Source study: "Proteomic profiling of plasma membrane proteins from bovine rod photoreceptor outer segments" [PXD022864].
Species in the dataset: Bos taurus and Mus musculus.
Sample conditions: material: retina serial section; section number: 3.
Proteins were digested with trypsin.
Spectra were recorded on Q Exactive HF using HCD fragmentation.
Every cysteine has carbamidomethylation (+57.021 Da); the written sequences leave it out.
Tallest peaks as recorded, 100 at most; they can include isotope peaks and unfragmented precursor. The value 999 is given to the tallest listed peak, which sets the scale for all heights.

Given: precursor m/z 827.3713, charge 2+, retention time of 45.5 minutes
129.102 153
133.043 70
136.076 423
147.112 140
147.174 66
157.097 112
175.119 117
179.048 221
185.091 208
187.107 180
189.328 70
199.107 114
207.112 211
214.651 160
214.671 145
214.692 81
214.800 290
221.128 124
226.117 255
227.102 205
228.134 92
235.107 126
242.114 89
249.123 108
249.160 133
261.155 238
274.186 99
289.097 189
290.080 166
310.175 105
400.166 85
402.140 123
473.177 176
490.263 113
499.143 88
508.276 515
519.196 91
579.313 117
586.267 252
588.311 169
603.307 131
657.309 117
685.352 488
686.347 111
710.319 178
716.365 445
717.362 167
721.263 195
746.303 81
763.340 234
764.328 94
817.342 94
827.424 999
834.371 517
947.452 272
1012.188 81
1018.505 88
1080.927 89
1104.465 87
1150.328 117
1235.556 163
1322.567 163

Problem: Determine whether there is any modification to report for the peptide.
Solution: No modification to report.

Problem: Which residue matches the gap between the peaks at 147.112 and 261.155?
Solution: Here the gap is 114.043, a match for asparagine (N) with its residue mass of 114.043.

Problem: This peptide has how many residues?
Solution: Length: 16 residues.

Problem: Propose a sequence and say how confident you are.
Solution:
1. YAPSGCAIACGGLDNK (confident)

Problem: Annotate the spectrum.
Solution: 834.371 y8; 136.076 immonium Y; 947.452 y9; 586.267 int PSGCAI; 261.155 y2; 763.340 y7; 207.112 a2; 289.097 int GCA; 710.319 y14^2; 473.177 int PSGCA; 1322.567 y13; 1235.556 y12; 129.102 y1-18; 147.112 y1; 603.307 y6; 235.107 b2; 402.140 int PSGC; 817.342 y8-17; 228.134 int GGL; 242.114 int PSG; 1018.505 y10; 746.303 y7-17; 133.043 immonium C(cam)

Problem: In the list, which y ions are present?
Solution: y1, y2, y6, y7, y8, y9, y10, y12, y13 and y14.

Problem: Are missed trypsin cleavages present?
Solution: It has none.

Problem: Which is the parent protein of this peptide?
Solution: Guanine nucleotide-binding protein subunit beta-5 (Gnb5, P62881, Mus musculus), residues 155 to 170; it is shared, with other genes numbering 1.